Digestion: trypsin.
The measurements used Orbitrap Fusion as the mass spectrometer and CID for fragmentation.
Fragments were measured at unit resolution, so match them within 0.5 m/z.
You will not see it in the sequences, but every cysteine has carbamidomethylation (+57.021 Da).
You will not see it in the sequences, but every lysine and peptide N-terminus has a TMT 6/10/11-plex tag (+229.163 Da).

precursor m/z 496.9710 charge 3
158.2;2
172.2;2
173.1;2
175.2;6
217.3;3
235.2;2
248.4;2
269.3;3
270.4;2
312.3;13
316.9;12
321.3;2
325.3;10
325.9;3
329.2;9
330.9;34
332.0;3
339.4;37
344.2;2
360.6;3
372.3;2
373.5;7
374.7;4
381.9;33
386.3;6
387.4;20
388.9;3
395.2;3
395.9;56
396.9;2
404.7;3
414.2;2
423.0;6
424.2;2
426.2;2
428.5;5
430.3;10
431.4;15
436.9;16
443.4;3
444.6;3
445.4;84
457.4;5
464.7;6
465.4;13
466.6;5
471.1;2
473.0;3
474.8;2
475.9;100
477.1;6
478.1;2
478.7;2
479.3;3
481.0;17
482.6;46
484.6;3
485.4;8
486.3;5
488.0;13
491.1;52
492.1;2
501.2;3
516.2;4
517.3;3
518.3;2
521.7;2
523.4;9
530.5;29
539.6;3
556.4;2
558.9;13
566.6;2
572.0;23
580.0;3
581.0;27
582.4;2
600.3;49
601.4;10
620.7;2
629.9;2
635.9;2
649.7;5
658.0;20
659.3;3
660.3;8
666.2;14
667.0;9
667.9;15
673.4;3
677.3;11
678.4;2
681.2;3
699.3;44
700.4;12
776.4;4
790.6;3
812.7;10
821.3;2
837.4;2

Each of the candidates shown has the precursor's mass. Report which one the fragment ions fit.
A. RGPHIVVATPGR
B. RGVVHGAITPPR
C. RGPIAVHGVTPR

Selected: A, RGPHIVVATPGR. Matched b and y fragment ions: 19 for A, 8 for B and 10 for C.

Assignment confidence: 0.99
Assignments:
y1 175.2
y3 329.2
b4^2 339.4
b1 386.3
b5^2 395.9
y4 430.3
b2 443.4
b6^2 445.4
p-H2O^3 491.1
y5 501.2
b8^2 530.5
b9-H2O^2 572.0
b9^2 581.0
y6 600.3
y6+i 601.4
b11^2 658.0
b4 677.3
b4+i 678.4
y7 699.3
y7+i 700.4
b5 790.6
y8 812.7